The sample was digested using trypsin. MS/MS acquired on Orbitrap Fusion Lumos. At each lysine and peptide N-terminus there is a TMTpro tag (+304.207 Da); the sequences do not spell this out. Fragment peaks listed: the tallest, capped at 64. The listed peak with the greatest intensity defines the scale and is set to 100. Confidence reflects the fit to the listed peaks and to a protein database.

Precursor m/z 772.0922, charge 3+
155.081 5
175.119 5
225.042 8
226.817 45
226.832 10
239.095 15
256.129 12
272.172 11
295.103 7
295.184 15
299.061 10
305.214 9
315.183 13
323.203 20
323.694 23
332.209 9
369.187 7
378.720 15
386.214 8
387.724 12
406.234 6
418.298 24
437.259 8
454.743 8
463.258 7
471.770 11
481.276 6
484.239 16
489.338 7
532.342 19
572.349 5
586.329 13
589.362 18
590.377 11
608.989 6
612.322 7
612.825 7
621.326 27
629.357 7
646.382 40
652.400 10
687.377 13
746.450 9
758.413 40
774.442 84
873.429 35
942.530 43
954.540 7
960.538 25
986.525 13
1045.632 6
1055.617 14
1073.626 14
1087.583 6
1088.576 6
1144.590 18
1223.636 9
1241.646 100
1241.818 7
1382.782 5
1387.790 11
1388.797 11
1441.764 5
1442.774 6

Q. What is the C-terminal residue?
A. R, that is, arginine.

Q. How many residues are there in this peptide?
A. 20 residues in total.

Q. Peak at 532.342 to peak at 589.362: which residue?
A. Taking the difference yields 57.020, in agreement with glycine (G), residue mass 57.021.

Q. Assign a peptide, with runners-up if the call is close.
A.
1. LNGGQVSLPGTLDATSINPR, very strong, 99%

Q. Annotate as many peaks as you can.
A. 155.081: int. PG | 175.119: y_1 | 256.129: int. PGT | 272.172: y_2 | 305.214: cleaved tag | 369.187: y_3-17 | 386.214: y_3 | 418.298: b_1 | 484.239: int. PGTLD | 532.342: b_2 | 586.329: y_5 | 589.362: b_3 | 612.322: y_12-18^2 | 612.825: y_12-18^2 isotope | 621.326: y_12^2 | 629.357: b_4-17 | 646.382: b_4 | 687.377: y_6 | 746.450: a_5 | 758.413: y_7 | 774.442: b_5 | 942.530: b_7-18 | 960.538: b_7 | 986.525: y_9 | 1045.632: a_8 | 1055.617: b_8-18 | 1073.626: b_8 | 1144.590: y_11 | 1223.636: y_12-18 | 1241.646: y_12 | 1441.764: y_14 | 1442.774: y_14 isotope